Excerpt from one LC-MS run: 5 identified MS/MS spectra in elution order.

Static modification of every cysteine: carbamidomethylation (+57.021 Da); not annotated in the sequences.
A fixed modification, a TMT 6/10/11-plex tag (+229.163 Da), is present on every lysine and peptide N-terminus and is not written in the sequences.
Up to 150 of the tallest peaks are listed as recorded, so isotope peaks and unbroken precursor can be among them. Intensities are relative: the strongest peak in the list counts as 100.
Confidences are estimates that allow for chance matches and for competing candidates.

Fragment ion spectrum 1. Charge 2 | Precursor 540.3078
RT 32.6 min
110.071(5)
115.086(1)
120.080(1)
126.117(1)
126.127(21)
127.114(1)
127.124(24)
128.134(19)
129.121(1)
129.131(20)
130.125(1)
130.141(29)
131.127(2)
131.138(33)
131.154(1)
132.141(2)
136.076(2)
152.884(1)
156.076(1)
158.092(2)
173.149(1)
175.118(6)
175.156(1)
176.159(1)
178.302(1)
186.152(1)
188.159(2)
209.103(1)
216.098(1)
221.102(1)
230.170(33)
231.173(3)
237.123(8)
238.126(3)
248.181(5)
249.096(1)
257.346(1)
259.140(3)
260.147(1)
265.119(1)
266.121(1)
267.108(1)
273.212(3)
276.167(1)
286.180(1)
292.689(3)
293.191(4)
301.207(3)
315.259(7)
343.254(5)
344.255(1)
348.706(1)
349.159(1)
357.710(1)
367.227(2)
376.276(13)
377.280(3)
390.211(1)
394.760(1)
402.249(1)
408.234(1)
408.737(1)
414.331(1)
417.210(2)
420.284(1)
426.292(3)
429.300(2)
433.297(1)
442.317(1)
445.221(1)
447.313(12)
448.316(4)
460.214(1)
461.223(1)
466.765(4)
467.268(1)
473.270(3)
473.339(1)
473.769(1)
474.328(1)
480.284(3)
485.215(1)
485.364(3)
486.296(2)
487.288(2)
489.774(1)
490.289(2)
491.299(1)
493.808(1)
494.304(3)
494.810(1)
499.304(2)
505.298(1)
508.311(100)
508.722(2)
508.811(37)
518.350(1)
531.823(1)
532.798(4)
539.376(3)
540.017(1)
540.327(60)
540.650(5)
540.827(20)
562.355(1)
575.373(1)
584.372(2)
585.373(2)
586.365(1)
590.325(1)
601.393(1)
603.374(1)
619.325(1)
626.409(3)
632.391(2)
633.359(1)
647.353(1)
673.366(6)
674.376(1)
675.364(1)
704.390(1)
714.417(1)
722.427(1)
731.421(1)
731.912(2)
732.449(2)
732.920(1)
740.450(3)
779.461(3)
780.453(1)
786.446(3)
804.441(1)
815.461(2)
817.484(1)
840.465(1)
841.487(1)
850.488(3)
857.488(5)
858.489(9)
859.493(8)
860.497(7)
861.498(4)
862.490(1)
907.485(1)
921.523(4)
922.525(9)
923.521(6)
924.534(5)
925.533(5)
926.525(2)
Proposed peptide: LM[Oxidation]ISNTR [probable]
Modifications: oxidation on M2
Molecular formula: C42[13C]4H83N12[15N]O14S
Mass error: +0.3 ppm
Precursor neutral mass: 1078.601 Da
Marked peaks: 508.311 prec-CH4SO++, 508.811 prec-CH4SO++ iso1, 131.138 tag reporter, 230.170 tag ion, 130.141 tag reporter, 127.124 tag reporter, 126.127 tag reporter, 129.131 tag reporter, 128.134 tag reporter, 315.259 a1, 673.366 y6-CH4SO, 175.118 y1, 343.254 b1, 539.376 b3-CH4SO, 786.446 b5-H2O, 426.292 b2-CH4SO, 740.450 b5-CH4SO, 626.409 b4-CH4SO, 231.173 tag ion iso1, 259.140 y2-NH3, 158.092 y1-NH3, 132.141 tag reporter iso1, 490.289 b2, 590.325 y5, 603.374 b3, 460.214 y4-NH3, 804.441 b5, 575.373 a3, 276.167 y2, 390.211 y3, 126.117 tag reporter, 344.255 b1 iso1

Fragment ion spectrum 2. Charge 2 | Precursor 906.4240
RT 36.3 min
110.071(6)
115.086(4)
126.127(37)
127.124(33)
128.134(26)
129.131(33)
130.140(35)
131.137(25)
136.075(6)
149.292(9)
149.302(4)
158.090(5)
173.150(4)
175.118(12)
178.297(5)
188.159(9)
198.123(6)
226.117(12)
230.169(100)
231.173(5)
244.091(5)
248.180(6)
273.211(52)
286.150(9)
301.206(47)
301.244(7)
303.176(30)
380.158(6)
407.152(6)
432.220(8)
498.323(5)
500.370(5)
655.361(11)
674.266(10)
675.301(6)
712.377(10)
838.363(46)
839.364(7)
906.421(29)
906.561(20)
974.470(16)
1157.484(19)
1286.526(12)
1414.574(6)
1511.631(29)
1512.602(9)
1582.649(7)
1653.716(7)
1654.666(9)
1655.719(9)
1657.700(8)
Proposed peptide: APQEGFDYNEEQR [confident]
Modifications: only the fixed ones
Molecular formula: C75[13C]4H115N20[15N]O28
Mass error: +0.5 ppm
Precursor neutral mass: 1810.833 Da
Marked peaks: 230.169 tag ion, 273.211 a1, 301.206 b1, 838.363 y6, 126.127 tag reporter, 130.140 tag reporter, 127.124 tag reporter, 129.131 tag reporter, 303.176 y2, 1511.631 y12, 906.421 prec++, 128.134 tag reporter, 131.137 tag reporter, 1157.484 y9, 974.470 b7, 175.118 y1, 1286.526 y10, 226.117 internal PQ, 655.361 b4, 712.377 b5, 286.150 y2-NH3, 432.220 y3, 839.364 y6 iso1, 675.301 y5, 1414.574 y11, 136.075 imm(Y), 407.152 internal YNE, 198.123 internal PQ-CO, 231.173 tag ion iso1, 158.090 y1-NH3, 498.323 a3, 244.091 internal NE

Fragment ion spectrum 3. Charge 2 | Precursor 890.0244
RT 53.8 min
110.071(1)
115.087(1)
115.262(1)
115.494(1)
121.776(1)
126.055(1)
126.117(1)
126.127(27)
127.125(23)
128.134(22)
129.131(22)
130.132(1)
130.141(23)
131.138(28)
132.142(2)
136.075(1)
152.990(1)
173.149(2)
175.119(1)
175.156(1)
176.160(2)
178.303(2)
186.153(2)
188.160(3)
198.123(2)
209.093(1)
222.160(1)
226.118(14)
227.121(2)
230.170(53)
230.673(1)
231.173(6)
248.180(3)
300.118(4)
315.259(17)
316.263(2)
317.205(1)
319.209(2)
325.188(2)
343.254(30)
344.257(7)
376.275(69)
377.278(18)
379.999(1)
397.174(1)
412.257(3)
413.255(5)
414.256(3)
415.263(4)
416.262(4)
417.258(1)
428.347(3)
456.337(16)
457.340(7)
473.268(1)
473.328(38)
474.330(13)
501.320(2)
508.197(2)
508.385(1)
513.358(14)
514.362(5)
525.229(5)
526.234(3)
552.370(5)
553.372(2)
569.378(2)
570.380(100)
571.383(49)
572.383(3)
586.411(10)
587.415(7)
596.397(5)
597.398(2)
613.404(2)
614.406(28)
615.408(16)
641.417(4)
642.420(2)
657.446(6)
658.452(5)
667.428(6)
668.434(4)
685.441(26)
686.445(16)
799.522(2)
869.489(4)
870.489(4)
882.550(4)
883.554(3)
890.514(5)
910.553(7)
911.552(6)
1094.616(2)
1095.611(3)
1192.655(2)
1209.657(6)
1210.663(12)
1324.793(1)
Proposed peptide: LLGTAPQPSDPPK [confident]
Modifications: only the fixed ones
Molecular formula: C75[13C]8H137N17[15N]2O23
Mass error: -0.1 ppm
Precursor neutral mass: 1778.034 Da
Marked peaks: 570.380 y3, 376.275 y1, 230.170 tag ion, 571.383 y3 iso1, 473.328 y2, 343.254 b1, 131.138 tag reporter, 614.406 b4, 126.127 tag reporter, 685.441 b5, 130.141 tag reporter, 127.125 tag reporter, 128.134 tag reporter, 129.131 tag reporter, 377.278 y1 iso1, 315.259 a1, 456.337 b2, 686.445 b5 iso1, 615.408 b4 iso1, 226.118 internal PQ, 513.358 b3, 474.330 y2 iso1, 586.411 a4, 587.415 a4 iso1, 344.257 b1 iso1, 457.340 b2 iso1, 910.553 b7, 911.552 b7 iso1, 1209.657 b10, 657.446 a5, 667.428 b5-H2O, 231.173 tag ion iso1, 514.362 b3 iso1, 552.370 y3-H2O, 596.397 b4-H2O, 525.229 internal PQPSD, 658.452 a5 iso1, 668.434 b5-H2O iso1, 870.489 y6 iso1, 300.118 internal PSD, 869.489 y6, 526.234 internal PQPSD iso1, 572.383 y3 iso2, 316.263 a1 iso1, 597.398 b4-H2O iso1, 198.123 internal PQ-CO, 553.372 y3-H2O iso1, 132.142 tag reporter iso1, 227.121 internal PQ iso1, 397.174 internal PSDP, 130.132 tag reporter, 126.117 tag reporter

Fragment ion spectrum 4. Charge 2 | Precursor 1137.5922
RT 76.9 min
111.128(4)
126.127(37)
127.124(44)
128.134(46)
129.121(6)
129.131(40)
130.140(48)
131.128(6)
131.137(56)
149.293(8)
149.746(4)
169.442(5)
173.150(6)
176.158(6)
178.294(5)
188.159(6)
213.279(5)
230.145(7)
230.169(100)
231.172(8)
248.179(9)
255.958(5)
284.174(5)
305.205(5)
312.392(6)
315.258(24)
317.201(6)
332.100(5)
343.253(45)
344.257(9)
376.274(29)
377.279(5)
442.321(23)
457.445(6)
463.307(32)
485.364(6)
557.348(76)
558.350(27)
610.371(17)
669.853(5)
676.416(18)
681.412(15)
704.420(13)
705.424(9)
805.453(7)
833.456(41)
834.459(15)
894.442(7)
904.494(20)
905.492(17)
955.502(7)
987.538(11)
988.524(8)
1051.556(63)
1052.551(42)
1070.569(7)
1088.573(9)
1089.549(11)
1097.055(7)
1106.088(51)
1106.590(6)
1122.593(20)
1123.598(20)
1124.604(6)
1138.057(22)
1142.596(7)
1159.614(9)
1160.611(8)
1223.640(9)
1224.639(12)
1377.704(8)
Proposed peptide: LVDFEAM[Oxidation]TAPGSEAFSK [confident]
Modifications: oxidation on M7
Molecular formula: C96[13C]8H162N20[15N]2O32S
Mass error: +1.9 ppm
Precursor neutral mass: 2273.170 Da
Marked peaks: 230.169 tag ion, 557.348 b3, 1051.556 y8, 131.137 tag reporter, 130.140 tag reporter, 128.134 tag reporter, 343.253 b1, 127.124 tag reporter, 1052.551 y8 iso1, 833.456 b5, 129.131 tag reporter, 126.127 tag reporter, 463.307 y2, 376.274 y1, 558.350 b3 iso1, 315.258 a1, 442.321 b2, 1122.593 y9, 904.494 b6, 1123.598 y9 iso1, 676.416 a4, 610.371 y3, 905.492 b6 iso1, 681.412 y4, 834.459 b5 iso1, 704.420 b4, 1224.639 y10 iso1, 987.538 b7-CH4SO, 1088.573 b8-CH4SO, 1159.614 b9-CH4SO, 1223.640 y10, 344.257 b1 iso1, 705.424 b4 iso1, 1160.611 b9-CH4SO iso1, 231.172 tag ion iso1, 1377.704 b11, 1124.604 y9 iso2, 377.279 y1 iso1

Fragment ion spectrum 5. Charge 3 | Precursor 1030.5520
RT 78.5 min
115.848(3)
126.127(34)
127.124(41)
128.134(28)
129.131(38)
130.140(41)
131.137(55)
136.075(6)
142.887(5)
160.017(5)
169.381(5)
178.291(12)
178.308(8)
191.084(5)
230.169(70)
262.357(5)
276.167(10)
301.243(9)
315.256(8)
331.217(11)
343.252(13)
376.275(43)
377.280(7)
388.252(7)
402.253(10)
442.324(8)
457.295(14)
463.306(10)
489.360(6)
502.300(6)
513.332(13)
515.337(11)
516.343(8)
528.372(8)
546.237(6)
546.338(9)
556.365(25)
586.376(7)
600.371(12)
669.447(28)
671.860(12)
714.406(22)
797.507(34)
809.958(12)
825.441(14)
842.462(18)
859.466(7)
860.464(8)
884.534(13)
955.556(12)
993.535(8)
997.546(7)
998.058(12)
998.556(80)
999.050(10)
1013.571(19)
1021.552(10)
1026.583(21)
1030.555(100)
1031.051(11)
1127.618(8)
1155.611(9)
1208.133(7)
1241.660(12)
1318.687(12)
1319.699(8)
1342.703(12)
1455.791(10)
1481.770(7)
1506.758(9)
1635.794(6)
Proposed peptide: VQVLQSENNTLQSTYEALQNSHK [confident]
Modifications: only the fixed ones
Molecular formula: C127[13C]8H219N35[15N]2O45
Mass error: +4.7 ppm
Precursor neutral mass: 3088.634 Da
Marked peaks: 230.169 tag ion, 131.137 tag reporter, 376.275 y1, 130.140 tag reporter, 127.124 tag reporter, 129.131 tag reporter, 797.507 b5, 126.127 tag reporter, 669.447 b4, 128.134 tag reporter, 556.365 b3, 714.406 y4, 1026.583 y7, 1013.571 b7, 842.462 y5, 457.295 b2, 825.441 y5-NH3, 884.534 b6, 513.332 y2, 1342.703 b10, 600.371 y3, 1318.687 y9, 1241.660 b9, 955.556 y6, 1455.791 b11, 1506.758 y11, 301.243 a1, 1155.611 y8, 1127.618 b8, 1319.699 y9 iso1, 528.372 a3, 377.280 y1 iso1, 136.075 imm(Y)

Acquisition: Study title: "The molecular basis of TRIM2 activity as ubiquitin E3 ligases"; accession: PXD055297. Species listed for the study: Homo sapiens and Mus musculus. Sample conditions: method: TMT isobaric labelling, high pH reversed-phase fractionation, nanoLC-MS/MS DDA; fraction: fraction 3. Digested with trypsin. Fragmentation: HCD.